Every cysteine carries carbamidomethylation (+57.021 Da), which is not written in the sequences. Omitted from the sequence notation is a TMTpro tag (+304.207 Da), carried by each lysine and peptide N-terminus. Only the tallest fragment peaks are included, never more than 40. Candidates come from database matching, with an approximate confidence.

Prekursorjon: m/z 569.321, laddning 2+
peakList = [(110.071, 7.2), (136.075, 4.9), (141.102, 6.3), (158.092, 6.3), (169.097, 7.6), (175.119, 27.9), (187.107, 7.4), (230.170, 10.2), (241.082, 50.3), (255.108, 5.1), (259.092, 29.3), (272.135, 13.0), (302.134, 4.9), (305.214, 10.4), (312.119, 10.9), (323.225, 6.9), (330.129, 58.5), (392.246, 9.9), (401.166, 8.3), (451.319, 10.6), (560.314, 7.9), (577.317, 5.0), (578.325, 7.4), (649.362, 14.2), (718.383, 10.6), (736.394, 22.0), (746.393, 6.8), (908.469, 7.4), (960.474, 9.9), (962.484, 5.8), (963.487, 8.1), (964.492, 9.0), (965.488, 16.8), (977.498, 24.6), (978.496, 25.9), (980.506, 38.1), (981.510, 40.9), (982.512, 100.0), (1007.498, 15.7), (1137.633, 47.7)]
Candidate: SWASINR (confidence 99%)
Calculated mass: 1136.6263 Da
Intensity explained: 26%
Backbone bonds with an ion: 5 of 6
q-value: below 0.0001
Protein match: Pumilio homolog 3 (Pum3, Q8BKS9)
Protein positions: 591-597
Precursor neutral mass: 1136.627 Da
Order not fixed by the main ion series: I5-N6
Assigned peaks: 175.119 (y1), 560.314 (y5), 746.393 (y6), 392.246 (b1), 578.325 (b2), 649.362 (b3), 736.394 (b4), 158.092 (y1-NH3), 272.135 (y2-NH3), 718.383 (b4-H2O), 1137.633 (prec), 305.214 (whole tag)

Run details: Material from Mus musculus was analysed. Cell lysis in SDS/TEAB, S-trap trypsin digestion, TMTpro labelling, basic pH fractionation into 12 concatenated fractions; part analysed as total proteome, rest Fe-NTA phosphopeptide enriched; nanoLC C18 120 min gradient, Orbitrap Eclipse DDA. The sample: material: chondrocytes; extract: total protein (unenriched); fraction: 09. For digestion, trypsin was used.